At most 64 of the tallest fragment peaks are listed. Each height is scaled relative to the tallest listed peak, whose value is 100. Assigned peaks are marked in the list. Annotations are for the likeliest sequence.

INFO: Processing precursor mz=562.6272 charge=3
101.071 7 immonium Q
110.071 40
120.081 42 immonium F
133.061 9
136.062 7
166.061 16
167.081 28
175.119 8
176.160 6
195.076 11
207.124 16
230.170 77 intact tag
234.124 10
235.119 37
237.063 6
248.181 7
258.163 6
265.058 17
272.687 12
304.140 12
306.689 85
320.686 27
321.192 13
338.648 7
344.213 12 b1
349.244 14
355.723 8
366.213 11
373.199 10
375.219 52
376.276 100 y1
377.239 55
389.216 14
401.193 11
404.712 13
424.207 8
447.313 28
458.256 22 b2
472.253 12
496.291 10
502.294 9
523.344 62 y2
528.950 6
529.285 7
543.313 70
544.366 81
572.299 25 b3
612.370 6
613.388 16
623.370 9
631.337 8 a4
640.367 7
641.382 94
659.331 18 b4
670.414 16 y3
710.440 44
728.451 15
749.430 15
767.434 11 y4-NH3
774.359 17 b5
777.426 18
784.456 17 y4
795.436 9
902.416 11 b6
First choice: [+229.1629]-NNNSN[+0.9840]QNFFK[+229.1629], 98%
Mods: a TMT 6/10/11-plex tag on the N-terminus, deamidation on N5 and a TMT 6/10/11-plex tag on K10 | Molecular formula: C68[13C]8H114N18[15N]2O23 | Calculated mass: 1684.8575 Da | Precursor mass error: +1.4 ppm | Share of listed intensity explained: 30% | Bonds covered: 9 of 9 | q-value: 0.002 | From protein: General vesicular transport factor p115 (Uso1, P41542) | Organism: Rattus norvegicus | Neutral mass: 1684.860 Da

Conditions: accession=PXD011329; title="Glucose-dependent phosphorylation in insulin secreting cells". Sample source (organism): Rattus norvegicus. enzyme=trypsin. The instrument in this experiment was LTQ Orbitrap Elite.